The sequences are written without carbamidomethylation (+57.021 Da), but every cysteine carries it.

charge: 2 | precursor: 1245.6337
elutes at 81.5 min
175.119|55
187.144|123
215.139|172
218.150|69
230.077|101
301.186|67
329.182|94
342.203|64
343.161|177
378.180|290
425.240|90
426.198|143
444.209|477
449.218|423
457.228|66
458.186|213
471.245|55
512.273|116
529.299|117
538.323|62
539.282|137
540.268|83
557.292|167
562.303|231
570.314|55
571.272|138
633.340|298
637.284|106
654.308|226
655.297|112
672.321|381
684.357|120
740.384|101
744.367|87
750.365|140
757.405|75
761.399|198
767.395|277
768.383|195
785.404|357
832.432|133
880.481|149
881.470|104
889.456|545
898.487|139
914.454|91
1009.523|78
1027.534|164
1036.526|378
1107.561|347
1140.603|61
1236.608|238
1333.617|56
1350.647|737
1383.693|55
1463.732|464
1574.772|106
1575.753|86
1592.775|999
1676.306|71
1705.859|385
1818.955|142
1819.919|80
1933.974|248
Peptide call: TLNDIDLIEINEAFGAQALACAK (prob. 99%)
Mods: only the fixed ones | Molecular formula: C108H176N28O37S | Monoisotopic mass: 2489.2472 Da | Share of listed intensity explained: 90% | Cleavages seen: 20 of 22 | Protein's organism: Psylliodes chrysocephalus | Observed mass: 2489.253 Da | Residues the ladder does not order: T1-L2, A22-K23
Peaks accounted for:
ion	m/z
a2	187.144
b2	215.139
y2	218.150
int ND	230.077
a3	301.186
b3	329.182
int IDL	342.203
int LND	343.161
y3	378.180
b4-H2O	426.198
b4	444.209
y4	449.218
int DIDL	457.228
int NDID	458.186
int DLIE	471.245
a5	529.299
b5-H2O	539.282
b5-NH3	540.268
b5	557.292
y5	562.303
y6	633.340
b6-H2O	654.308
b6-NH3	655.297
b6	672.321
y7-NH3	744.367
a7	757.405
y7	761.399
b7-H2O	767.395
b7-NH3	768.383
b7	785.404
y8	832.432
b8-H2O	880.481
b8-NH3	881.470
y9	889.456
b8	898.487
b9-H2O	1009.523
b9	1027.534
y10	1036.526
y11	1107.561
y12	1236.608
y13-NH3	1333.617
y13	1350.647
b12	1383.693
y14	1463.732
y15-H2O	1574.772
y15-NH3	1575.753
y15	1592.775
y16	1705.859
y17	1818.955
y18	1933.974

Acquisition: The sample analysed here came from Psylliodes chrysocephalus. Conditions of this sample: material: whole body, adult females (pool of 4). The peptides result from digestion with trypsin. MS instrument: Q Exactive | fragmentation: HCD.